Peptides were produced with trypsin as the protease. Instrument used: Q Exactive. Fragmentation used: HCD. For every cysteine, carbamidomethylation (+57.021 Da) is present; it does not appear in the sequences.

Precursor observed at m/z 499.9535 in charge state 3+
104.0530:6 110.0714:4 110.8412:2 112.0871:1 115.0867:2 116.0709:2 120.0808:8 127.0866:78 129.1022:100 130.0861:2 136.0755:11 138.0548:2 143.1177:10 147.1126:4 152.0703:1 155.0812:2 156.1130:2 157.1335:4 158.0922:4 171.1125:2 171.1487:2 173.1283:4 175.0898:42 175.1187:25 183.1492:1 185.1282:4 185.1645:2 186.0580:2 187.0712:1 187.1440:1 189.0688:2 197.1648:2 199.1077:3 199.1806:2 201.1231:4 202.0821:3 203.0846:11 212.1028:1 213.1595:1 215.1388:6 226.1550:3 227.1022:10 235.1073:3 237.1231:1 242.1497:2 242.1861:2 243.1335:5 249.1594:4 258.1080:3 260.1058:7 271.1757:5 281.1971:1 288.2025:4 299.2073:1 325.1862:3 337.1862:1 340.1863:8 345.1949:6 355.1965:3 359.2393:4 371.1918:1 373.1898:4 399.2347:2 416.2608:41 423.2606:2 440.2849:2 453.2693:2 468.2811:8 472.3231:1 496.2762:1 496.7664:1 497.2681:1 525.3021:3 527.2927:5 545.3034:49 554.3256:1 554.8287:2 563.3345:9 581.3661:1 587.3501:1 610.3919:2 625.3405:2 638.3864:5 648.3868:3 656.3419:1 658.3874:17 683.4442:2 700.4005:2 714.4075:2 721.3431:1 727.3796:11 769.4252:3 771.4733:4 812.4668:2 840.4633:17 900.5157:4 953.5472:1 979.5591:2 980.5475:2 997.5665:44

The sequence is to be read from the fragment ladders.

Precursor: m/z 499.9535; charge: 3+; neutral mass: 1496.839 Da.

Here is the y series, read from the C-terminus and starting from water plus a proton (19.018):
y1 175.1187: +156.1009 = R
y2 288.2025: +113.0838 = L/I
y3 359.2393: +71.0368 = A
y4 416.2608: +57.0215 = G
y5 545.3034: +129.0426 = E
y6 658.3874: +113.0840 = L/I
y7 771.4733: +113.0859 = L/I
y8 900.5157: +129.0424 = E
y9 997.5665: +97.0508 = P
Going from the last y ion to the whole peptide (MH+): 500.28 = a gap, not read here

b series, reading in from the N-terminus, initial value a proton (1.007):
b2 203.0846: +202.0773 = a gap (could be A + M, or D + S, or T + T, in either order)
b3 260.1058: +57.0212 = G
b4 373.1898: +113.0840 = L/I
b 727.3796: +354.1898 = a gap, not read here
b 840.4633: +113.0837 = L/I
b 953.5472: +113.0839 = L/I

Joining the ladders at b 373.1898 and y 997.5665: 128.10 = K

These steps get as far as <gap 202.0773>GLKPELLEGALR, leaving the gaps open. L = Leu or Ile.

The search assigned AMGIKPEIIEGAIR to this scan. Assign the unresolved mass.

AM weighs 202.078, for the gap of 202.0773.
The peptide's calculated mass is 1496.838 Da.

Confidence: 99%
Peak labels:
ion	m/z
imm(M)	104.0530
imm(R-NH3)	112.0871
int(GI-CO)	143.1177
int(AI-CO)	157.1335
y1-NH3	158.0922
int(GI)	171.1125
a2	175.0898
y1	175.1187
int(AI)	185.1282
int(EG)	187.0712
int(MG)	189.0688
int(PE-CO)	199.1077
b2	203.0846
int(EI-CO)	215.1388
int(KP)	226.1550
int(PE)	227.1022
int(GAI)	242.1497
int(IK)	242.1861
int(EI)	243.1335
int(EGA)	258.1080
b3	260.1058
y2-NH3	271.1757
y2	288.2025
int(GIK)	299.2073
int(KPE-H2O)	337.1862
int(PEI)	340.1863
a4	345.1949
int(KPE)	355.1965
y3	359.2393
int(IEGA)	371.1918
b4	373.1898
y4-NH3	399.2347
y4	416.2608
int(PEII)	453.2693
int(IKPE)	468.2811
y5-H2O	527.2927
y5	545.3034
y10-H2O^2+	554.3256
y10^2+	563.3345
y12^2+	648.3868
y6	658.3874
b7	727.3796
y7	771.4733
a8	812.4668
b8	840.4633
y8	900.5157
b9	953.5472
y9-H2O	979.5591
y9-NH3	980.5475
y9	997.5665